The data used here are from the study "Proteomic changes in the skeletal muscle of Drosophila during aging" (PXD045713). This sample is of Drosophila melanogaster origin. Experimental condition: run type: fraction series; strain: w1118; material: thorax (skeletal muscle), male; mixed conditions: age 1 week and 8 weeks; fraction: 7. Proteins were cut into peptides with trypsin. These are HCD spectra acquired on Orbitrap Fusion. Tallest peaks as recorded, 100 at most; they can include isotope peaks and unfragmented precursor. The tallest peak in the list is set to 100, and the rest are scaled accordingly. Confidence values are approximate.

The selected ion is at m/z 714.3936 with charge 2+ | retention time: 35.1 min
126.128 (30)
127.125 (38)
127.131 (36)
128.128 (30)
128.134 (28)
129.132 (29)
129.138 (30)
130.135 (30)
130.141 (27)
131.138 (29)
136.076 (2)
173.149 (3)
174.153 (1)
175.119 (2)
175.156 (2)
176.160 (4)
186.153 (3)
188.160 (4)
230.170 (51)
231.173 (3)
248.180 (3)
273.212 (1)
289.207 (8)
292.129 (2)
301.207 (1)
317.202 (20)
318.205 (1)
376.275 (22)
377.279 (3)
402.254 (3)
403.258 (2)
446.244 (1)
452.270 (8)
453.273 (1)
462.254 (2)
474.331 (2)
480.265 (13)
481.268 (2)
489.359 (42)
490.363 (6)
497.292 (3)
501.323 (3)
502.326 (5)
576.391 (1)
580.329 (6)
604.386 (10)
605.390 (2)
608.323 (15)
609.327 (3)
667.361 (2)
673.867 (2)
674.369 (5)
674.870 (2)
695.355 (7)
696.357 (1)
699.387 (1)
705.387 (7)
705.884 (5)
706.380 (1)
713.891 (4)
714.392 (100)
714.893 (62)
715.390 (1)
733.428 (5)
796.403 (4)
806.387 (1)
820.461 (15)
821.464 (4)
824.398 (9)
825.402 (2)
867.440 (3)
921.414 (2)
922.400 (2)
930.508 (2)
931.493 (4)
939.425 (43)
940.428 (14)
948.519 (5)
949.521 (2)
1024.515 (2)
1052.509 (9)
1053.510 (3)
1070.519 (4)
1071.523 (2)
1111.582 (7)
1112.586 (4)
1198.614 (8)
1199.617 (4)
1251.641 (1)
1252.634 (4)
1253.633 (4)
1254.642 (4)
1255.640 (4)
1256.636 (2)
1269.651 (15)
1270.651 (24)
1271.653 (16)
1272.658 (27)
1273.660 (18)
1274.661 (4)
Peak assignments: 376.28 = y1, 489.36 = y2, 604.39 = y3, 733.43 = y4, 820.46 = y5, 948.52 = y6, 1111.58 = y7, 317.20 = b1, 480.27 = b2, 608.32 = b3, 695.36 = b4, 824.40 = b5, 939.43 = b6, 1052.51 = b7, 930.51 = y6-H2O, 931.49 = y6-NH3, 462.25 = b2-H2O, 806.39 = b5-H2O, 921.41 = b6-H2O, 922.40 = b6-NH3, 289.21 = a1, 452.27 = a2, 580.33 = a3, 667.36 = a4, 796.40 = a5, 1024.52 = a7, 705.39 = parent-H2O^2+, 714.39 = parent^2+, 292.13 = internal YQ, 136.08 = imm(Y), 230.17 = tag ion, 126.13 = tag reporter, 127.13 = tag reporter, 127.13 = tag reporter, 128.13 = tag reporter, 128.13 = tag reporter, 129.13 = tag reporter, 129.14 = tag reporter, 130.14 = tag reporter, 130.14 = tag reporter, 131.14 = tag reporter, 231.17 = tag ion M+1, 318.21 = b1 M+1, 377.28 = y1 M+1, 453.27 = a2 M+1, 481.27 = b2 M+1, 490.36 = y2 M+1, 605.39 = y3 M+1, 609.33 = b3 M+1, 696.36 = b4 M+1, 705.88 = parent-H2O^2+ M+1, 706.38 = parent-H2O^2+ M+2, 714.89 = parent^2+ M+1, 715.39 = parent^2+ M+2, 821.46 = y5 M+1, 825.40 = b5 M+1, 940.43 = b6 M+1, 949.52 = y6 M+1, 1053.51 = b7 M+1, 1112.59 = y7 M+1
Likeliest peptide: (+229.16)-SYQSEDLK(+229.16) - confident, 99%
Modified residues: a TMT 6/10/11-plex tag on the N-terminus and a TMT 6/10/11-plex tag on K8
Molecular formula: C57[13C]8H104N12[15N]2O21
Calculated mass: 1426.7710 Da
Precursor error: +1.2 ppm
Bond coverage: 7 of 7
Source protein: Angiotensin-converting enzyme (Ance, Q10714)
Location: 87-94
Protein's organism: Drosophila melanogaster
Residues the ladder does not order: none